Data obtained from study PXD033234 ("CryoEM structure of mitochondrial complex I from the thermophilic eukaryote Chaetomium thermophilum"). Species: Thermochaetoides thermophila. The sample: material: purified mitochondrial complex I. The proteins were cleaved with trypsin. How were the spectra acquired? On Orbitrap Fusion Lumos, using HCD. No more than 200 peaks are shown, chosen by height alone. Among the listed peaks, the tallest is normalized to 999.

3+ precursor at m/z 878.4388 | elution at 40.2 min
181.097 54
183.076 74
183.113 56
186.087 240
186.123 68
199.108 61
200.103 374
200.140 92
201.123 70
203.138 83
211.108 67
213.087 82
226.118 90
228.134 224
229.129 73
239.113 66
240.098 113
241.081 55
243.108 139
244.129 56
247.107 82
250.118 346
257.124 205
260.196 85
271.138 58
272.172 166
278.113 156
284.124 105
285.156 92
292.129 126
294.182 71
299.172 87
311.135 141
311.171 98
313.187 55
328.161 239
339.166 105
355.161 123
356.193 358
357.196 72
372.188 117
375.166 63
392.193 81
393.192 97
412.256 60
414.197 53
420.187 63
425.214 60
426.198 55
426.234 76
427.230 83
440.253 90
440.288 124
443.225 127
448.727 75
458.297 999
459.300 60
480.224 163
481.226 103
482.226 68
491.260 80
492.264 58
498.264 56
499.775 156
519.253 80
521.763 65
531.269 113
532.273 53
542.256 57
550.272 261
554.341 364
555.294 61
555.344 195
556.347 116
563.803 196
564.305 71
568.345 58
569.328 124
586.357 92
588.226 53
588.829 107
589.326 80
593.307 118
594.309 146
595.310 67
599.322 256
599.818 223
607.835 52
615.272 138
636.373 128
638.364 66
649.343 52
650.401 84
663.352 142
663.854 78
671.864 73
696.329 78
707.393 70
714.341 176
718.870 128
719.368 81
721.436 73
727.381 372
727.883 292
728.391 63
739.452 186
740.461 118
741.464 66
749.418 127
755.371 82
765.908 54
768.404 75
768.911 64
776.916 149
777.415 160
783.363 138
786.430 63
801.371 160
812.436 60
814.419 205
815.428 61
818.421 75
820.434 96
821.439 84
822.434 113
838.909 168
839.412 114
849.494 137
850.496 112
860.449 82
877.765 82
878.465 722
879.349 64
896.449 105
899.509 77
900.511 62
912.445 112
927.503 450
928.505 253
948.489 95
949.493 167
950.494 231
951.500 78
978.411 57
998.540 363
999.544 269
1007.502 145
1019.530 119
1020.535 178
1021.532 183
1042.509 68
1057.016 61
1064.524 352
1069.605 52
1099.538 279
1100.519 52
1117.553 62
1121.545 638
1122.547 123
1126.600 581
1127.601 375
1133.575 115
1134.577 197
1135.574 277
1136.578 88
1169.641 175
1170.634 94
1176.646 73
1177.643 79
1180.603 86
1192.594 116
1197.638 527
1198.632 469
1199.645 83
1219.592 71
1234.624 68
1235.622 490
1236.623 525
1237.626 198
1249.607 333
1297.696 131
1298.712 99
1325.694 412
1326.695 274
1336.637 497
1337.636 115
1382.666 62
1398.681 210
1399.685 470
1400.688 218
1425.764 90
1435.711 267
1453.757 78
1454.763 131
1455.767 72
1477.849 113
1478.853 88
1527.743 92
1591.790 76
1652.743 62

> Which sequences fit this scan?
{"TAAQAGDVSIQGVVSGAGGEEYQPTLK": 0.99}

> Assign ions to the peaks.
186.087 int. GAG; 226.118 b3-H2O; 243.108 int. GAGG; 244.129 b3; 257.124 int. QAG; 260.196 y2; 271.138 int. AAQ; 285.156 int. QGV; 299.172 int. IQG; 328.161 int. AQAG; 355.161 b4-NH3; 372.188 b4; 425.214 b5-H2O; 426.198 b5-NH3; 440.253 int. QPTL; 440.288 y4-H2O; 443.225 b5; 458.297 y4; 459.300 y4 M+1; 568.345 y5-H2O; 569.328 y5-NH3; 586.357 y5; 615.272 b7; 696.329 b8-H2O; 714.341 b8; 749.418 y6; 783.363 b9-H2O; 801.371 b9; 860.449 y7-H2O; 896.449 b10-H2O; 1007.502 y8; 1042.509 b11; 1064.524 y9; 1099.538 b12; 1121.545 y10; 1122.547 y10 M+1; 1180.603 b13-H2O; 1192.594 y11; 1249.607 y12; 1336.637 y13; 1337.636 y13 M+1; 1435.711 y14; 1591.790 y16

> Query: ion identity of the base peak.
m/z 458.297 is y4: the last 4 residues (PTLK), charge 1+.

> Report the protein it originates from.
Lysophospholipase (CTHT_0060680, G0SF37, Chaetomium thermophilum), residues 615 to 641.

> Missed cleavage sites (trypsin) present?
No, none.

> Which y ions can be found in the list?
y2, y4, y5, y6, y8, y9, y10, y11, y12, y13, y14 and y16.